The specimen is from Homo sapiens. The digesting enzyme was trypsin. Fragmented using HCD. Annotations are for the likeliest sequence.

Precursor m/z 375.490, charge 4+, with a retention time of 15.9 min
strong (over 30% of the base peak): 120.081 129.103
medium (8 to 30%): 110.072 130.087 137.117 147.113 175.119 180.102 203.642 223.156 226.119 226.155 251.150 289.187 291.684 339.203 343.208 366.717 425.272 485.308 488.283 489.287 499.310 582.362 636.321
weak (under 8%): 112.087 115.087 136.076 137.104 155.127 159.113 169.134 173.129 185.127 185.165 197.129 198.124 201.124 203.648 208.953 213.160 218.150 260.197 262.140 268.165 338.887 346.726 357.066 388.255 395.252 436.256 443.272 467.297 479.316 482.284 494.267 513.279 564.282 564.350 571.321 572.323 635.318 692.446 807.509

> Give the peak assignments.
147.113: y1; 218.150: y2; 289.187: y3; 388.255: y4; 485.308: y5; 582.362: y6; 291.684: y6^2+; 807.509: y8; 425.272: y12^3+; 226.155: b2; 564.350: b5; 692.446: b6; 346.726: b6^2+; 395.252: b7^2+; 338.887: b9^3+; 129.103: y1-H2O; 130.087: y1-NH3; 201.124: y2-NH3; 499.310: b9-NH3^2+; 268.165: PVA internal; 339.203: PQL internal; 436.256: PPVAA internal; 467.297: KPQL internal

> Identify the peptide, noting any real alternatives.
PKPQLKPKPPVAAK
Match confidence: 0.90